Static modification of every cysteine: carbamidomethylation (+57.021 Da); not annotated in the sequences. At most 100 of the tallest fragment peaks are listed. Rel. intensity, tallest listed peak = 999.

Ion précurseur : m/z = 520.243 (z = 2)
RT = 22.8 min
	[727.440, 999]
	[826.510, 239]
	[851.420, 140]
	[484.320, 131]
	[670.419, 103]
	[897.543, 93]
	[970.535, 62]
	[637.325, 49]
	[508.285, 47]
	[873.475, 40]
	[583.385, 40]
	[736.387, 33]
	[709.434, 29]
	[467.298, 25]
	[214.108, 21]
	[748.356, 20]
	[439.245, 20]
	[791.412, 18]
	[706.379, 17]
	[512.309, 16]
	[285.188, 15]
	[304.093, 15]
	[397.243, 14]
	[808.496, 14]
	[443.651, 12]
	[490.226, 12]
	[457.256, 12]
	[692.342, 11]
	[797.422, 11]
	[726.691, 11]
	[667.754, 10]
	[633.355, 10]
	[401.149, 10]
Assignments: 851.420 -> y7+, 637.325 -> y5+, 508.285 -> y4+, 736.387 -> y6+, 304.093 -> b3+
ID: GMDVEGIYR - fairly confident, 90%
Calculated mass: 1038.4804 Da
Share of listed intensity explained: 12%
Bonds covered: 4 of 8
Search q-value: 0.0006
Source protein: RhoGAP-domain-containing protein (PDIGIT_LOCUS7163, A0A9W4UEZ5)
Taxon: Periconia digitata
Measured neutral mass: 1038.471 Da
Order not shown by the fragments: G1-M2, G6-R9
Likely co-fragmented peptide: AAAVGSVPVLR, charge 2, m/z 520.31; its peaks: 484.320 -> y4+, 583.385 -> y5+, 670.419 -> y6+, 727.440 -> y7+, 826.510 -> y8+, 897.543 -> y9+

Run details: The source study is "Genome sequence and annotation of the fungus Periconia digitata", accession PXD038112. Derived from Periconia digitata. Sample conditions: strain: Y3 (CNCM I-4278); material: mycelium. The peptides come from proteins digested with trypsin. Source instrument: timsTOF Pro.